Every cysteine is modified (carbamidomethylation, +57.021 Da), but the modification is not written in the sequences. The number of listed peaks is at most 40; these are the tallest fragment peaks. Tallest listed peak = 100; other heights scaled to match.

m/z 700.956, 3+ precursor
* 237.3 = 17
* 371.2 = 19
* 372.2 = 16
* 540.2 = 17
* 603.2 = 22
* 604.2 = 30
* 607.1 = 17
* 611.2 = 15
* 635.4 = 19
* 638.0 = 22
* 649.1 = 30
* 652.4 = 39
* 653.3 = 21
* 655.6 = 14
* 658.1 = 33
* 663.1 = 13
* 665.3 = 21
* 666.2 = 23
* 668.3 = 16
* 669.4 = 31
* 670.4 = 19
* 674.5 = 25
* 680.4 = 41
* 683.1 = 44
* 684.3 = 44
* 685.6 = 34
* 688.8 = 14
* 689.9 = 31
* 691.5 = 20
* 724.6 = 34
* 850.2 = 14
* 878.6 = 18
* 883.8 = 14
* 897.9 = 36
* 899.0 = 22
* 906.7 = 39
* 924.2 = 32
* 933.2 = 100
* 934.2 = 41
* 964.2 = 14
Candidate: no confident match
Measured neutral mass: 2099.846 Da

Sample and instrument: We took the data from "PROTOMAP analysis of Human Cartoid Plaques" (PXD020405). The biological material was derived from Homo sapiens. Sample conditions: material: carotid atherosclerotic plaque tissue; clinical group: carotid atherosclerosis; method: SDS-PAGE in-gel tryptic digest, label-free LC-MS/MS; fraction: gel band 8. Digested with trypsin. Fragmentation method: CID. The fragment scans are low resolution (about ±0.5 m/z).